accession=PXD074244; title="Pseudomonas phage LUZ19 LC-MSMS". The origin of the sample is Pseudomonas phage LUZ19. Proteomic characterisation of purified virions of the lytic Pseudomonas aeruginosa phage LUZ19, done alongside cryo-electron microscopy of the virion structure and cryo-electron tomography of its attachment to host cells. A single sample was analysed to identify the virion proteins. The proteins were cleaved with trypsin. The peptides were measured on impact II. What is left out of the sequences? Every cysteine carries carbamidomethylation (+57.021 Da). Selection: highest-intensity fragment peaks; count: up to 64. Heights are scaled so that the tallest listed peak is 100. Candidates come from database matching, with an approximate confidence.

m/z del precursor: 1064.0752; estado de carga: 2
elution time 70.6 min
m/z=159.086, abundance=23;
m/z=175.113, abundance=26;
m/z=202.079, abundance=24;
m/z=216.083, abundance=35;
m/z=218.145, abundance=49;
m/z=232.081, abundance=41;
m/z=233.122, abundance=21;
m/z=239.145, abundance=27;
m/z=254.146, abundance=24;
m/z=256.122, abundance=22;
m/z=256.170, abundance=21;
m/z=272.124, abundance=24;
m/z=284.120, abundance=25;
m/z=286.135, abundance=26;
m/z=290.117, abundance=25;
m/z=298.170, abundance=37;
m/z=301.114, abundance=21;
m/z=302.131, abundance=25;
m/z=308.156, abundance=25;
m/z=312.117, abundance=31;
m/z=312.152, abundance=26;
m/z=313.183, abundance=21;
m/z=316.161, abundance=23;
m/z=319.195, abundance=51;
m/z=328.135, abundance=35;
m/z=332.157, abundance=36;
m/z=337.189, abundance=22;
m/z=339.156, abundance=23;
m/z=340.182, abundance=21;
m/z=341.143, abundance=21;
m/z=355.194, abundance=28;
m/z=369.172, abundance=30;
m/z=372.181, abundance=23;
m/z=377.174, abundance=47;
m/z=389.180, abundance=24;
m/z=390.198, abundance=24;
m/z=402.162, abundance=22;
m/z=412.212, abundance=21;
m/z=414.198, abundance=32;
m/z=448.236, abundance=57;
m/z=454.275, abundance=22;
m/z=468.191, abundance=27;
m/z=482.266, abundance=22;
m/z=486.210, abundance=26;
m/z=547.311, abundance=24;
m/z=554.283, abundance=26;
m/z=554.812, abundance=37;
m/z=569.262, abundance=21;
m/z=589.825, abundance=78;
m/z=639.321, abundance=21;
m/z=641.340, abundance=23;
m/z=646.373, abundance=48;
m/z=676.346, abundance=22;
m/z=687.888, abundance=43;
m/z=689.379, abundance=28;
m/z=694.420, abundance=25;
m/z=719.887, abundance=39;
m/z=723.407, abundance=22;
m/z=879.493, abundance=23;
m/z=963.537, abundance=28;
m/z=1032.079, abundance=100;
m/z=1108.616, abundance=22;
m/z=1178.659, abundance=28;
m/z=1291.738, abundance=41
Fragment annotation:
- y2, 218.145
- y3, 319.195
- y4, 448.236
- y5, 547.311
- y7, 689.379
- b4, 482.266
- b6, 694.420
- b8, 879.493
- b11, 1178.659
- b11^2, 589.825
- b12, 1291.738
- b12^2, 646.373
- b13^2, 719.887
- b2-17, 239.145
- a4, 454.275
- p-64^2, 1032.079
- int ETA-18, 284.120
- int M(+15.99)AA, 290.117
- int ETA, 302.131
- int PEL, 340.182
- int M(+15.99)AAV, 389.180
- int ANLD, 414.198
Top candidate: VRPELVANLDALM(+15.99)AAVETAK (90%)
PTMs: oxidation on M13
Mass error: -2.2 ppm
Explained intensity: 42%
Backbone bonds with an ion: 10 of 19
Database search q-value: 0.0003